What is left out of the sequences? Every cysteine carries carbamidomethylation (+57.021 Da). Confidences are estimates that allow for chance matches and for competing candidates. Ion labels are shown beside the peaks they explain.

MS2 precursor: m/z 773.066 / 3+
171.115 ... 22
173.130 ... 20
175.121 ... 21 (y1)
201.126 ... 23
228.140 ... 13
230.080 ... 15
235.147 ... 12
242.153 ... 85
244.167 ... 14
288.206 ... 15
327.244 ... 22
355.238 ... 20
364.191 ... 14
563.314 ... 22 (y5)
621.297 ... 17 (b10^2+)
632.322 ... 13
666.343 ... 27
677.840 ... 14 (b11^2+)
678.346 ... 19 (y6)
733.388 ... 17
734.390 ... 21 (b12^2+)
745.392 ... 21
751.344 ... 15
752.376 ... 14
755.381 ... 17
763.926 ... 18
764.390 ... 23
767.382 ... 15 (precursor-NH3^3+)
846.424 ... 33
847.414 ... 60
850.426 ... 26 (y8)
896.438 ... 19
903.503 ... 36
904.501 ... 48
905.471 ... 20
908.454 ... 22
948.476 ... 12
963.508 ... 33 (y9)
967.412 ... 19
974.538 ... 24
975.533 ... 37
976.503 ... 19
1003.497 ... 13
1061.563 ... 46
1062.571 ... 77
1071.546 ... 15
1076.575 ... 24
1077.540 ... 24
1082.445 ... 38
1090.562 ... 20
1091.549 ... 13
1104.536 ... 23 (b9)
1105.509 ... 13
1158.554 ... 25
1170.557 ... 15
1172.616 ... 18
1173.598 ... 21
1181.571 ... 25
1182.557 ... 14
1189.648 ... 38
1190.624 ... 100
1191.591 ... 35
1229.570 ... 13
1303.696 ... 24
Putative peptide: CEDRPVVFTHLLTADHGPPR (very likely, 90%)
Modifications: only the fixed ones
Molecular formula: C101H157N31O30S
Monoisotopic mass: 2316.1433 Da
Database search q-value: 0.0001
Source protein: UPF0598 protein C8orf82 (C8orf82, Q6P1X6)
Position in protein: 107-126
Species: Homo sapiens
Order not fixed by the main ion series: C1-T9, T13-A14, H16-P19

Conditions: The sample was prepared from Homo sapiens. Proteolysis: trypsin. Note that the data were acquired on Q Exactive with HCD fragmentation.